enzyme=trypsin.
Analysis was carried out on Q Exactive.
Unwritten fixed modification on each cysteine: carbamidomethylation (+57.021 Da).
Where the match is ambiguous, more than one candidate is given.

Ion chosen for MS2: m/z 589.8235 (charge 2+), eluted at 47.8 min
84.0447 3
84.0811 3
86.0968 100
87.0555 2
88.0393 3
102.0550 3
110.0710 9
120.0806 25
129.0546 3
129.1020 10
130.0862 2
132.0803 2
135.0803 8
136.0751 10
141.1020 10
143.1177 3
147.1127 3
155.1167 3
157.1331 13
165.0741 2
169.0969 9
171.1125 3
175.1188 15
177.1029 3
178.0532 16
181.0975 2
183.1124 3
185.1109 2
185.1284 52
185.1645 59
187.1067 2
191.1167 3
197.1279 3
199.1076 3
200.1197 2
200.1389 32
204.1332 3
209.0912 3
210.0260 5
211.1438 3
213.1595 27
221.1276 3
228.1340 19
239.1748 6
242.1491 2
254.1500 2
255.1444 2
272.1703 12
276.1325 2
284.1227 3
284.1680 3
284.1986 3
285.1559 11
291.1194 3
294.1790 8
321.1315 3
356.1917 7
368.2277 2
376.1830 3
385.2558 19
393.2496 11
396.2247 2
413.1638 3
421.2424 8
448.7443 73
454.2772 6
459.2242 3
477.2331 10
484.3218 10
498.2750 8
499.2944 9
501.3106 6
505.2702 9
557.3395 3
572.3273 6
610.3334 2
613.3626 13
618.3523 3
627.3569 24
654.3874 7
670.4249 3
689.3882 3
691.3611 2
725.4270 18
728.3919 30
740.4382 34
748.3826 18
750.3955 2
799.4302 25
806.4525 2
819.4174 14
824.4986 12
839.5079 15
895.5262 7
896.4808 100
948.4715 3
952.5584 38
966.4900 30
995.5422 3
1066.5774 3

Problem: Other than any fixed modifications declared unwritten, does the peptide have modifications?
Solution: Nope.

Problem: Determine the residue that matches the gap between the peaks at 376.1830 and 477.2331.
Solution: The peaks are 101.0501 apart, matching threonine (T) with residue mass 101.0477.

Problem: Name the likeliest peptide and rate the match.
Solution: IVFAGTLTGDGK (confidence 0.99)

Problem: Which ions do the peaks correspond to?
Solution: 84.0811 is imm(K-NH3); 86.0968 is imm(L/I); 88.0393 is imm(D); 120.0806 is imm(F); 129.1020 is y1-H2O; 130.0862 is y1-NH3; 147.1127 is y1; 185.1645 is a2; 187.1067 is y2-NH3; 204.1332 is y2; 213.1595 is b2; 276.1325 is FAG internal; 376.1830 is y4; 459.2242 is y5-H2O; 477.2331 is y5; 691.3611 is y7; 748.3826 is y8; 819.4174 is y9; 948.4715 is y10-H2O; 966.4900 is y10
Probably co-isolated: LAVPADEVPLR (2+, m/z 590.34): 175.1188 is y1; 185.1284 is b2; 284.1986 is b3; 385.2558 is y3; 484.3218 is y4; 613.3626 is y5; 728.3919 is y6; 799.4302 is y7; 896.4808 is y8